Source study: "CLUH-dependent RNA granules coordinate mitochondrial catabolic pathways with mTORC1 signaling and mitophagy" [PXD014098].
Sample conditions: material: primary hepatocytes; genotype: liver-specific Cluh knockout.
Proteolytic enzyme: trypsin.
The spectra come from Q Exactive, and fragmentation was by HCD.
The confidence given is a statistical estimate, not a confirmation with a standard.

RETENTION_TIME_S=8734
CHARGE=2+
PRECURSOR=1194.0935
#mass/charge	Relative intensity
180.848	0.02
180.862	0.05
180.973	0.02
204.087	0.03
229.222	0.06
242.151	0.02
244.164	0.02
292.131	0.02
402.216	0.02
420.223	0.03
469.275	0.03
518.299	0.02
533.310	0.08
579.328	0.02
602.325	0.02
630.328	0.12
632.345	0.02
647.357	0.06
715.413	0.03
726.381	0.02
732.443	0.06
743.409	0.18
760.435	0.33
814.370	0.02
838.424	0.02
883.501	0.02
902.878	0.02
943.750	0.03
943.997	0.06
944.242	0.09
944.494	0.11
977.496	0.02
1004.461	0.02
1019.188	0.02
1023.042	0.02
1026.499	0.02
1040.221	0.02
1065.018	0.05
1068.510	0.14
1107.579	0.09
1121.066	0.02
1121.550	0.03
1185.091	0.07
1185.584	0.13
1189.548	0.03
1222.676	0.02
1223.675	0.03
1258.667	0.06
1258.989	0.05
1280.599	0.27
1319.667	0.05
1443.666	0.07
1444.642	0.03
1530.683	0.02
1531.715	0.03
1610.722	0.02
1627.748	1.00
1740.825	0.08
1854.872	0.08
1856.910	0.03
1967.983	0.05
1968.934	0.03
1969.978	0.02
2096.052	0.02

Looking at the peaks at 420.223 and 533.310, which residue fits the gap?
The spacing of 113.087 matches leucine or isoleucine (L/I), whose residue mass is 113.084.

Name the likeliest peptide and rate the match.
KYQLNLPSYPDTEC[+57.0215]VYRLQ
How sure: high, 99%

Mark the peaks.
579.328 → y4
838.424 → y6
1068.510 → y8
1280.599 → y10
1443.666 → y11
1530.683 → y12
1627.748 → y13
814.370 → y13^2+
1740.825 → y14
1854.872 → y15
1967.983 → y16
2096.052 → y17
420.223 → b3
533.310 → b4
647.357 → b5
760.435 → b6
1107.579 → b9
1319.667 → b11
1121.066 → b18^2+
242.151 → y2-18
1610.722 → y13-17
1121.550 → y18-17^2+
402.216 → b3-18
630.328 → b5-17
743.409 → b6-17
1531.715 → b13-18
732.443 → a6
1185.091 → parent-18^2+
1185.584 → parent-17^2+
292.131 → int. YQ
469.275 → int. QLNL

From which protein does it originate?
NAD(P)H-hydrate epimerase (Naxe, Q8K4Z3), residues 264 to 282.

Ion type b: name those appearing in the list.
b3, b4, b5, b6, b9, b11 and b18.

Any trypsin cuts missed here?
2 missed: after K1 and R17.